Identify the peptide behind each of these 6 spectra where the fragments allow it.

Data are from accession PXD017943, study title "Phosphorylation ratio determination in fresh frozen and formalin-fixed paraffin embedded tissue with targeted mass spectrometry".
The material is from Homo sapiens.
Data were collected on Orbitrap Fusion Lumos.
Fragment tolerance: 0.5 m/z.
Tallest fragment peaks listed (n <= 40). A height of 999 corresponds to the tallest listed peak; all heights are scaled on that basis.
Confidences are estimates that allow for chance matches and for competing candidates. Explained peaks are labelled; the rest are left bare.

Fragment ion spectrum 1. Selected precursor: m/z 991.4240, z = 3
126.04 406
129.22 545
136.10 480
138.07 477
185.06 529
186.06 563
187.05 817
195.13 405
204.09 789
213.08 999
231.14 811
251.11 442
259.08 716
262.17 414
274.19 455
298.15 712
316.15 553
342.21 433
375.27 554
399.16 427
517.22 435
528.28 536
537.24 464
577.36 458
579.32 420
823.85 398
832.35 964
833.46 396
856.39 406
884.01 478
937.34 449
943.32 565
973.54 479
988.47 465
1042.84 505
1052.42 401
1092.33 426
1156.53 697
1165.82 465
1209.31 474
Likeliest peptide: no peptide assigned
Neutral mass: 2971.250 Da

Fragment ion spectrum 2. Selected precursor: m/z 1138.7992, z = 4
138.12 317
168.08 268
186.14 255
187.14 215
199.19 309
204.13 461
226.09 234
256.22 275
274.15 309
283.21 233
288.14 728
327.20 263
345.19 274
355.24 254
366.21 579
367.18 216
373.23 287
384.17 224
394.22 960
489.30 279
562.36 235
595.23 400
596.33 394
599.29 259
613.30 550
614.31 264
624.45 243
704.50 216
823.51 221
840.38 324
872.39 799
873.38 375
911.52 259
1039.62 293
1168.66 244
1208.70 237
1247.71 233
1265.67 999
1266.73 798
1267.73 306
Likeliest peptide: unknown
Neutral mass: 4551.168 Da

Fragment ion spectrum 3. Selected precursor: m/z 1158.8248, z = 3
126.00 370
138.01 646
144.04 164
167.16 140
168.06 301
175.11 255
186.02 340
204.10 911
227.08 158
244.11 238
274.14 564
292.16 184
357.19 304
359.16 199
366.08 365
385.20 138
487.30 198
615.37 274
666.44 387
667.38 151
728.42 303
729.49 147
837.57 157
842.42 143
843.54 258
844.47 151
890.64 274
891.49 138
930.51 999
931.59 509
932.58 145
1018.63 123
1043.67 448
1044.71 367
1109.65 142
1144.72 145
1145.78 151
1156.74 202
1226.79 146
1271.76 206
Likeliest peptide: no confident match
Neutral mass: 3473.453 Da

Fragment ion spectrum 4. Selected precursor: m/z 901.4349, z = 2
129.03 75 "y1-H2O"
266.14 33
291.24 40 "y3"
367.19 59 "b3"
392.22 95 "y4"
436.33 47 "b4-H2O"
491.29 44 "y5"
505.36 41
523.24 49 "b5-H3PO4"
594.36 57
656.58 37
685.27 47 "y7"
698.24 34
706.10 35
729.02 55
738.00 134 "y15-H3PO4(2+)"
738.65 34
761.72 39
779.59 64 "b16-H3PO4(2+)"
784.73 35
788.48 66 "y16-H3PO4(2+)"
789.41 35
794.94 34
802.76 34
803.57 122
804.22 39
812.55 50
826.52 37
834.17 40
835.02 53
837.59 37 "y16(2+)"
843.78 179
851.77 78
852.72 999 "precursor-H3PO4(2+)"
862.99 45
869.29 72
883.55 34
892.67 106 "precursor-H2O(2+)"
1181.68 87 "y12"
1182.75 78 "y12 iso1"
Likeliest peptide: KTHSS[+79.9663]PALSQGHVTGSK [favoured, 65%]; else KTHS[+79.9663]SPALSQGHVTGSK [outside chance, 35%]
Neutral mass: 1800.855 Da

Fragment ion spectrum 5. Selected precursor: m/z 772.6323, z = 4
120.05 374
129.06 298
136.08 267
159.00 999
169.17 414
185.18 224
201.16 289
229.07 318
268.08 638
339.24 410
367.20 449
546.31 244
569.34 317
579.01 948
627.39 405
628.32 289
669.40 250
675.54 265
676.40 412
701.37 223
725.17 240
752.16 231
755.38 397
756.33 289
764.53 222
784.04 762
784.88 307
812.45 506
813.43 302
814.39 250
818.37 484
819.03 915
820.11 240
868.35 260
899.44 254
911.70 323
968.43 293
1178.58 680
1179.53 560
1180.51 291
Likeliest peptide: no confident match
Neutral mass: 3086.500 Da

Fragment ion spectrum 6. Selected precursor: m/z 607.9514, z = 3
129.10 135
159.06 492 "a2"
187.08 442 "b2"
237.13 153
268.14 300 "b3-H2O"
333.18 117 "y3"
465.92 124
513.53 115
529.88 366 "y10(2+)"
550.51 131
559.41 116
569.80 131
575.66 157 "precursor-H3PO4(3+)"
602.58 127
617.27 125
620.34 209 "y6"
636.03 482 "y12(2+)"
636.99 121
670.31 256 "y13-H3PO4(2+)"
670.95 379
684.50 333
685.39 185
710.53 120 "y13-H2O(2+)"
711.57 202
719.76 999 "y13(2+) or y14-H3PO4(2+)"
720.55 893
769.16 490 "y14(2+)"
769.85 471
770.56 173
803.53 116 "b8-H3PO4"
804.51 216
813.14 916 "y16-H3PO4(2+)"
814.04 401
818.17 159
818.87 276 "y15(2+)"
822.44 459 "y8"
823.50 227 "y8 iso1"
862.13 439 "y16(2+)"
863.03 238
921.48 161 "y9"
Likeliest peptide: VSVVS[+79.9663]PDHVSDSTVSAR [secure, 99%]
Modifications: phosphorylation on S5 | Monoisotopic mass: 1820.8306 Da | Intensity explained: 59% | Neutral mass: 1820.832 Da